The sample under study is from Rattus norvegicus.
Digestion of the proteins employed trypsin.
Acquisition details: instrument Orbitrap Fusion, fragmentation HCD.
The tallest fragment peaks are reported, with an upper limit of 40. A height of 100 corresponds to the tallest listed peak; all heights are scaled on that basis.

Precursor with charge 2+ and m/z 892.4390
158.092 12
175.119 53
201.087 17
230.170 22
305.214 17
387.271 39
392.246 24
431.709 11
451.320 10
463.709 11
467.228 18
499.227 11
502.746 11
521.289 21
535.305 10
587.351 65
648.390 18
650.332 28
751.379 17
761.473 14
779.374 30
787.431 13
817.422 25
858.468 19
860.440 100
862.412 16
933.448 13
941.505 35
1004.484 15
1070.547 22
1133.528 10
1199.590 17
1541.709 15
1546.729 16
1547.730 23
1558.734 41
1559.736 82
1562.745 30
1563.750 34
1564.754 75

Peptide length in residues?
A total of 13 residues.

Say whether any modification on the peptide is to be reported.
Yes. Present: a TMTpro tag on the N-terminus and oxidation on M5.

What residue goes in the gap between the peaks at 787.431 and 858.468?
Peak-to-peak difference 71.037; matches alanine (A), residue mass 71.037.

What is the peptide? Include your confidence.
  (tmtpro)-SEEEM(ox)AAEAEVLR (almost certain, 99%)

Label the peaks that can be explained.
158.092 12 y1-NH3
175.119 53 y1
201.087 17 ?
230.170 22 ?
305.214 17 tag ion
387.271 39 y3
392.246 24 b1
431.709 11 ?
451.320 10 ?
463.709 11 ?
467.228 18 ?
499.227 11 ?
502.746 11 ?
521.289 21 b2
535.305 10 ?
587.351 65 y5
648.390 18 ?
650.332 28 b3
751.379 17 a4
761.473 14 ?
779.374 30 b4
787.431 13 y7
817.422 25 ?
858.468 19 y8
860.440 100 p-CH4SO²⁺
862.412 16 b5-CH4SO
933.448 13 b6-CH4SO
941.505 35 y9-CH4SO
1004.484 15 b7-CH4SO
1070.547 22 y10-CH4SO
1133.528 10 b8-CH4SO
1199.590 17 y11-CH4SO
1541.709 15 ?
1546.729 16 ?
1547.730 23 ?
1558.734 41 ?
1559.736 82 ?
1562.745 30 ?
1563.750 34 ?
1564.754 75 ?